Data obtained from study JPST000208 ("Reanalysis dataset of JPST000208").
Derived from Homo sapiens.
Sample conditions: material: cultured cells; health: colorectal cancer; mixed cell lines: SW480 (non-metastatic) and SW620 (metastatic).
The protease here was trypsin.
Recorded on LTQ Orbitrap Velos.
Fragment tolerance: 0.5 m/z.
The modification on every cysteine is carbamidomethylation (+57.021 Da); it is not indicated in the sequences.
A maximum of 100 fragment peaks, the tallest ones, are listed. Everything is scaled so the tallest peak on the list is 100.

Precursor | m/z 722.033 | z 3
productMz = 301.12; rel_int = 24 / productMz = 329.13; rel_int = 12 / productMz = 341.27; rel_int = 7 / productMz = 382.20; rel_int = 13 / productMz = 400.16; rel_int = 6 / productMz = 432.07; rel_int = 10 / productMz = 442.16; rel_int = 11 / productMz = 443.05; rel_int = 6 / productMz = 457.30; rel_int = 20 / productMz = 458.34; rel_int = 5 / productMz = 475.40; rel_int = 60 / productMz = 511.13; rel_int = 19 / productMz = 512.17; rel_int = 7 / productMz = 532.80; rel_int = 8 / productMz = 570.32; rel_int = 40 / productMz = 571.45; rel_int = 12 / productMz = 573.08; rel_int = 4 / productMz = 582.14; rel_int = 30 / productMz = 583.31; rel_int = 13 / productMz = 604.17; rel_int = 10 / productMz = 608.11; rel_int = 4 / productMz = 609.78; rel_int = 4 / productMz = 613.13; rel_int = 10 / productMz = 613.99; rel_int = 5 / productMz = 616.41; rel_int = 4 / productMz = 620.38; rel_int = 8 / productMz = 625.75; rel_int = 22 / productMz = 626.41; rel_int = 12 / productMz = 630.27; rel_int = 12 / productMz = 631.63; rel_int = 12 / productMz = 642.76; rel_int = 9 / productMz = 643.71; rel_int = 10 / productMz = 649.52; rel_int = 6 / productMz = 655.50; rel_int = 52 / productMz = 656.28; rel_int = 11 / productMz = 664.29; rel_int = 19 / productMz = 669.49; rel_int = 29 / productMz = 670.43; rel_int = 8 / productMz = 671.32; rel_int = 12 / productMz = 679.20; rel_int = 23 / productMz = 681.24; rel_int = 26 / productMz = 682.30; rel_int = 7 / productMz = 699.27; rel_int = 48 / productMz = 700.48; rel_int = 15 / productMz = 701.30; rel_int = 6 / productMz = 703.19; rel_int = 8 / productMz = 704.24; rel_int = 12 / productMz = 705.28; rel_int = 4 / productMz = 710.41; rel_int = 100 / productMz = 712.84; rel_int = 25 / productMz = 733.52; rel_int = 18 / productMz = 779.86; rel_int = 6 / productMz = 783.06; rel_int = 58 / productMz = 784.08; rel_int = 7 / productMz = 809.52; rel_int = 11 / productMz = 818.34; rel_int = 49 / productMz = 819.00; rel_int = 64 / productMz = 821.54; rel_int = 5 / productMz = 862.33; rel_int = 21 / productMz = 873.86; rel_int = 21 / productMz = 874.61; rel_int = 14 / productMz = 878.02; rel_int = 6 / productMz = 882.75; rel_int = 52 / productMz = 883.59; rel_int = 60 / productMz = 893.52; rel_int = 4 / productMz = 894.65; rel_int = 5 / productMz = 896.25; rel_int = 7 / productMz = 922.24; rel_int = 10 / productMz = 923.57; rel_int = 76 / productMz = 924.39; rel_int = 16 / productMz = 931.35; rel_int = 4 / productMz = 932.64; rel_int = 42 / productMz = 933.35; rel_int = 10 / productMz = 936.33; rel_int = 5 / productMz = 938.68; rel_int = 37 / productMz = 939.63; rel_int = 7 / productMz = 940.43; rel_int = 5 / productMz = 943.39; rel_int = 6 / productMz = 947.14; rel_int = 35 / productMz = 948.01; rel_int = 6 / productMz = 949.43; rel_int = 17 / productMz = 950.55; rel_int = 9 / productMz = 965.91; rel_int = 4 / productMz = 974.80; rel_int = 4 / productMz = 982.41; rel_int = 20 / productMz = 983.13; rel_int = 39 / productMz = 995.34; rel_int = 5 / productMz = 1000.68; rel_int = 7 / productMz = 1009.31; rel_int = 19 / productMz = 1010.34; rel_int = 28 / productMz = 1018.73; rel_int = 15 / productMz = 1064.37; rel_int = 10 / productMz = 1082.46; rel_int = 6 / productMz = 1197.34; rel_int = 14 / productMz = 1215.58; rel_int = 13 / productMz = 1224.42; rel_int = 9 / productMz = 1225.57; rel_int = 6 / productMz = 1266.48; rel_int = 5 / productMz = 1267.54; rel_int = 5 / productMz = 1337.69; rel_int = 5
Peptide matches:
1) EAAQEAVKLCDSYEIRPGK (high, 99%)
Formula: C92H150N26O32S; Calculated mass: 2163.0630 Da; Matched intensity: 50%; Backbone bonds with an ion: 14 of 18; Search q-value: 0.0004; Source protein: Heterogeneous nuclear ribonucleoprotein R (HNRNPR, O43390); Residues: 217-235; Protein's organism: Homo sapiens; Precursor neutral mass: 2163.077 Da; Order not shown by the fragments: V7-K8, Y13-E14, P17-K19
Marked peaks:
301.12	y3+
457.30	y4+
570.32	y5+
862.33	y7+
949.43	y8+
475.40	y8++
1064.37	y9+
532.80	y9++
1224.42	y10+
1337.69	y11+
669.49	y11++
783.06	y13++
818.34	y14++
882.75	y15++
947.14	y16++
631.63	y16+++
982.41	y17++
655.50	y17+++
679.20	y18+++
400.16	b4+
1215.58	b11+
932.64	b16++
931.35	y8-H2O+
382.20	b4-H2O+
511.13	b5-H2O+
681.24	b7-H2O+
1082.46	b10-H2O+
642.76	b12-H2O++
923.57	b16-H2O++
671.32	a7+
699.27	b7+ or y6+
733.52	y12++ or b13++
458.34	y4+ 13C
571.45	y5+ 13C
950.55	y8+ 13C
1225.57	y10+ 13C